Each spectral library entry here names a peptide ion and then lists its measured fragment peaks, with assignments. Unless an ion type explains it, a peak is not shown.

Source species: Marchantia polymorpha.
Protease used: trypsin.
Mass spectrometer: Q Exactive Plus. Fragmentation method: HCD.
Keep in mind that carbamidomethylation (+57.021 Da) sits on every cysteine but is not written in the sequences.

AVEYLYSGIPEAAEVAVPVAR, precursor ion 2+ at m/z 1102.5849
(1208.660 100%) "y12"
(442.276 35%) "y4"
(1465.798 16%) "y15"
(1378.762 13%) "y14"
(1628.862 13%) "y16"
(463.217 10%) "b4"
(576.301 9%) "b5"
(300.155 8%) "b3"
(883.416 7%) "b8"
(171.112 6%) "b2"
(739.365 6%) "b6"
(996.502 6%) "b9"
(1321.749 6%) "y13"
(612.384 6%) "y6"
(865.408 6%) "b8-H2O"
(541.344 4%) "y5"
(982.567 4%) "y10"
(911.534 4%) "y9"
(548.308 4%) "a5"
(175.119 3%) "y1"
(826.396 3%) "b7"
(136.075 3%) "imm Y"
(406.196 3%) "int. EYL"
(143.117 3%) "a2"
(435.223 3%) "a4"
(293.113 3%) "int. EY"
(978.492 3%) "b9-H2O"
(840.492 3%) "y8"
(1741.950 2%) "y17"
(421.208 2%) "int. LYSG"
(277.154 2%) "int. YL"
(968.504 2%) "a9"
(388.187 2%) "int. EYL-H2O"
(392.182 2%) "int. VEY"
(246.156 2%) "y2"
(569.263 2%) "int. EYLY"
(604.837 1%) "y12++"
(597.288 1%) "int. PEAAEV"
Match confidence: very high

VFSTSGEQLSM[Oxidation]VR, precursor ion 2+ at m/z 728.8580
(219.149 100%) "a2"
(1210.574 87%) "y11"
(120.081 71%) "imm F"
(247.142 62%) "b2"
(1022.491 61%) "y9"
(935.454 52%) "y8"
(508.251 49%) "y4"
(175.119 35%) "y1"
(749.392 31%) "y6"
(958.487 22%) "y9-CH4SO"
(621.342 21%) "y5"
(334.174 20%) "b3"
(102.055 19%) "imm E"
(814.439 16%) "y7-CH4SO"
(316.165 15%) "b3-H2O"
(1123.530 14%) "y10"
(1192.536 14%) "y11-H2O"
(240.097 14%) "int. EQ-H2O"
(258.107 14%) "int. EQ"
(444.252 13%) "y4-CH4SO"
(504.242 11%) "b5-H2O"
Match confidence: very high

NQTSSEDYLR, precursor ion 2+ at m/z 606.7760
(970.445 100%) "y8"
(869.397 69%) "y7"
(243.108 51%) "b2"
(226.081 39%) "b2-NH3"
(782.365 29%) "y6"
(451.265 26%) "y3"
(136.075 23%) "imm Y"
(175.119 22%) "y1"
(566.292 22%) "y4"
(695.335 14%) "y5"
(540.749 10%) "y9-H2O++"
(217.081 9%) "int. SE"
(344.155 8%) "b3"
(1081.470 7%) "y9-NH3"
(952.428 6%) "y8-H2O"
(277.155 5%) "int. YL"
(288.202 5%) "y2"
(102.055 4%) "imm E"
(764.356 4%) "y6-H2O"
(101.071 4%) "imm Q"
(597.768 4%) "precursor-H2O++"
(327.127 4%) "b3-NH3"
(249.159 4%) "int. YL-CO"
(851.383 4%) "y7-H2O"
(215.112 3%) "a2"
Match confidence: very high

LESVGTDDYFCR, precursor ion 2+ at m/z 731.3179
(1033.400 100%) "y8"
(215.138 84%) "a2"
(243.133 64%) "b2"
(1219.499 53%) "y10"
(312.154 36%) "b3-H2O"
(159.112 26%) "int. SV-CO"
(175.118 25%) "y1"
(330.164 24%) "b3"
(1132.476 22%) "y9"
(102.055 21%) "imm E"
(645.281 20%) "y4"
(875.330 19%) "y6"
(760.311 17%) "y5"
(976.381 17%) "y7"
(187.107 12%) "int. SV"
(120.081 9%) "imm F"
(508.200 9%) "y8-H2O++"
(136.075 7%) "imm Y"
(1015.388 7%) "y8-H2O"
(482.217 6%) "y3"
(1348.537 6%) "y11"
(225.123 6%) "b2-H2O"
(133.043 6%) "imm C(cam)"
(335.148 6%) "y2"
Match confidence: very high